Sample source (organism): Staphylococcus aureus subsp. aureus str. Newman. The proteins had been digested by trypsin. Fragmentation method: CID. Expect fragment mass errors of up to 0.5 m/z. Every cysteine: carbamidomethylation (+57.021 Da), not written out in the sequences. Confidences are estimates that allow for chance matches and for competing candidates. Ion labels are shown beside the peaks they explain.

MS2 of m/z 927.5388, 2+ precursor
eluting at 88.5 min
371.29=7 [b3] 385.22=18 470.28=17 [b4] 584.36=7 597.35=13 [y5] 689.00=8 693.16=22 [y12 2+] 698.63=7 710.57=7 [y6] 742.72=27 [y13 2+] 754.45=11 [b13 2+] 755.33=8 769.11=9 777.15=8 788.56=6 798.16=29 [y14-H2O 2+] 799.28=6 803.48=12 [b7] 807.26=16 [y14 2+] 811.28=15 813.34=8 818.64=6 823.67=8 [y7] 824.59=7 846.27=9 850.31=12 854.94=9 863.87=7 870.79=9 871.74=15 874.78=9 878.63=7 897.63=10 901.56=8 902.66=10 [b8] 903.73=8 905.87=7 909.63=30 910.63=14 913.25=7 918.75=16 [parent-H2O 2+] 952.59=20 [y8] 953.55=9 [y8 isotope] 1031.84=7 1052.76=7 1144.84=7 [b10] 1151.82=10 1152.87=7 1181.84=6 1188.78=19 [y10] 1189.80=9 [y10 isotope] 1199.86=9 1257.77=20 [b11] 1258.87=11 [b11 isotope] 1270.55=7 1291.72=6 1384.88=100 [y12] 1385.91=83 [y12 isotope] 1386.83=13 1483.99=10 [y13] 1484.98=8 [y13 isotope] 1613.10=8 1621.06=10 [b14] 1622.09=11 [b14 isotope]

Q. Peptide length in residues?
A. 16 residues long.

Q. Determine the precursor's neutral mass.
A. It is 1853.063 Da, since (m/z − 1.00728) × 2 gives that value.

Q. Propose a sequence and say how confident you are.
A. LKEVPVHVELISYISK
Estimated confidence: 99%
Runners-up: none

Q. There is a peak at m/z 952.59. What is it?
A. m/z 952.59 corresponds to y8, i.e. the last 8 residues (ELISYISK), charge 1+.

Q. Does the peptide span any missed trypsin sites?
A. Yes, 1; the enzyme did not cut after K2.